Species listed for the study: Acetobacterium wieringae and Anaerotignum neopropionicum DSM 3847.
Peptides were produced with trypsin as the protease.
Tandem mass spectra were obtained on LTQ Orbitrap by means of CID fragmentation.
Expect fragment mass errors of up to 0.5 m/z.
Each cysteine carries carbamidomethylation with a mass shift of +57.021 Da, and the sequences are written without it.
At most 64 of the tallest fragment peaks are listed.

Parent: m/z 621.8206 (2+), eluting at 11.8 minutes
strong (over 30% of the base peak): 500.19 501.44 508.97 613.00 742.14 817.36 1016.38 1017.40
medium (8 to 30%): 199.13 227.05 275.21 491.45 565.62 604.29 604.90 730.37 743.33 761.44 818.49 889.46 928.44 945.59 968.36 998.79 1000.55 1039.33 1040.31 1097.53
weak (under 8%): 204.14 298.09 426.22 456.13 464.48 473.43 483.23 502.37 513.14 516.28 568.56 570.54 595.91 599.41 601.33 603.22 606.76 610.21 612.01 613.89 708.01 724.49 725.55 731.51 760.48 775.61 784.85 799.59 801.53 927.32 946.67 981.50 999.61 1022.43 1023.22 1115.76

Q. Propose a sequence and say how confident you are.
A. LIAQSNDPEAGK
Confidence: near certain

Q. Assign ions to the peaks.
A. 204.14 [y2], 275.21 [y3], 501.44 [y5], 730.37 [y7], 817.36 [y8], 945.59 [y9], 473.43 [y9²⁺], 1016.38 [y10], 508.97 [y10²⁺], 565.62 [y11²⁺], 227.05 [b2], 298.09 [b3], 426.22 [b4], 513.14 [b5], 742.14 [b7], 968.36 [b9], 1039.33 [b10], 483.23 [y5-H2O], 927.32 [y9-H2O], 928.44 [y9-NH3], 610.21 [b6-NH3], 724.49 [b7-H2O], 1022.43 [b10-NH3], 199.13 [a2], 613.00 [prec-H2O²⁺], 502.37 [y5 iso1], 731.51 [y7 iso1], 743.33 [b7 iso1], 818.49 [y8 iso1], 946.67 [y9 iso1], 1017.40 [y10 iso1], 1040.31 [b10 iso1]

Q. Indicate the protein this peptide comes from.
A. ABC transporter substrate-binding protein (FXB42_10660, A0A5D0WLT4, Acetobacterium wieringae), residues 292 to 303.